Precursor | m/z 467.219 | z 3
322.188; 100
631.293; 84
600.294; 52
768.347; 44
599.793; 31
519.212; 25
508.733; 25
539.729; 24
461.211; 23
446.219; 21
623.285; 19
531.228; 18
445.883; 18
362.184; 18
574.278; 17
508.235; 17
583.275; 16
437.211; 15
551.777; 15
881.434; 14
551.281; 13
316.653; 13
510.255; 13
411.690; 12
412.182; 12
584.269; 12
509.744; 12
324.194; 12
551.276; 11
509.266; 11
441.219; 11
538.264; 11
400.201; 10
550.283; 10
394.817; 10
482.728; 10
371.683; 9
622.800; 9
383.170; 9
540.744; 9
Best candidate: HPM[+15.9949]HLHGHDFR
Confidence: firm, 99%
Other contenders: n/a
Mods: oxidation on M3; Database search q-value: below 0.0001
Interpreted peaks: {"b5(2+)": 316.653, "y2": 322.188, "y3": 437.211, "y7(2+)": 441.219, "parent-CH4SO(3+)": 445.883, "parent-CH4SO(3+) 13C": 446.219, "parent-H2O(3+)": 461.211, "y8(2+)": 509.744, "b4": 519.212, "b9(2+)": 539.729, "y4": 574.278, "y9(2+)": 583.275, "y10-H2O(2+)": 622.800, "y10-NH3(2+)": 623.285, "y5": 631.293, "y6": 768.347, "y7": 881.434}

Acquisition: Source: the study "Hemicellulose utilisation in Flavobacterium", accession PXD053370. The sample was obtained from Flavobacterium sp. F52. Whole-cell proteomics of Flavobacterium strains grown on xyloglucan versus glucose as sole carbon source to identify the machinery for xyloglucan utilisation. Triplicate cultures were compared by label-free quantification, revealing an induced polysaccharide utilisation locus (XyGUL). The sample: strain: DSM2064 (UW101); material: whole cells; medium: minimal A medium with xyloglucan. The enzyme used for digestion was trypsin. The data come from Orbitrap Fusion.